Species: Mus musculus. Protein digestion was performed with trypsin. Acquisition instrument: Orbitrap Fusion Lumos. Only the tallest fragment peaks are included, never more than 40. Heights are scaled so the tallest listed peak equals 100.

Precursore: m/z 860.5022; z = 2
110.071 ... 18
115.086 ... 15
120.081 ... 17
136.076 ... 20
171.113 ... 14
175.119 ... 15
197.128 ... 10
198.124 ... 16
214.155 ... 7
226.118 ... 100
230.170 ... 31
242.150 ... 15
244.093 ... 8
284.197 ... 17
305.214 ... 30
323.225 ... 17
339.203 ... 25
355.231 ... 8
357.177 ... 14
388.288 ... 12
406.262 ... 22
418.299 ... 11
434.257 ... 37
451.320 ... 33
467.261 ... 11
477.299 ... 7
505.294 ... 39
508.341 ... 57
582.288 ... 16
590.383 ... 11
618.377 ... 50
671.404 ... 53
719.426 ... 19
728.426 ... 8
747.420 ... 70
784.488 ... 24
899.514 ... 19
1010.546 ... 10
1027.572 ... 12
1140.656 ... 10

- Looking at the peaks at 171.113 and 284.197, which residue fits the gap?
  Gap of 113.084 observed, consistent with residue mass 113.084 for leucine or isoleucine (L/I).

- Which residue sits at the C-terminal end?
  It is lysine (K).

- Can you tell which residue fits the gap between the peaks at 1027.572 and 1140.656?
  Difference 113.084, in line with leucine or isoleucine (L/I) (residue mass 113.084).

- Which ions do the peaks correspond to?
  451.320 is y1, 508.341 is y2, 671.404 is y3, 784.488 is y4, 899.514 is y5, 1027.572 is y6, 1140.656 is y7, 171.113 is b2, 284.197 is b3, 355.231 is b4, 1010.546 is y6-NH3, 242.150 is internal GLA, 339.203 is internal PQI, 357.177 is internal IQD, 467.261 is internal PQIQ, 582.288 is internal PQIQD, 136.076 is immonium Y, 305.214 is tag ion

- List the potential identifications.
  LGLAPQIQDLYGK[TMTpro] (99%)

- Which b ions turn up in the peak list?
  b2, b3 and b4.

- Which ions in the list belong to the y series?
  y1, y2, y3, y4, y5, y6 and y7.

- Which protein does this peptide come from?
  Ras GTPase-activating-like protein IQGAP1 (Iqgap1, Q9JKF1), residues 162 to 174 (not unique: other genes encoding it, 1).

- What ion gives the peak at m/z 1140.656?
  m/z 1140.656 is assigned as y7, that is, the last 7 residues (IQDLYGK), charge 1+.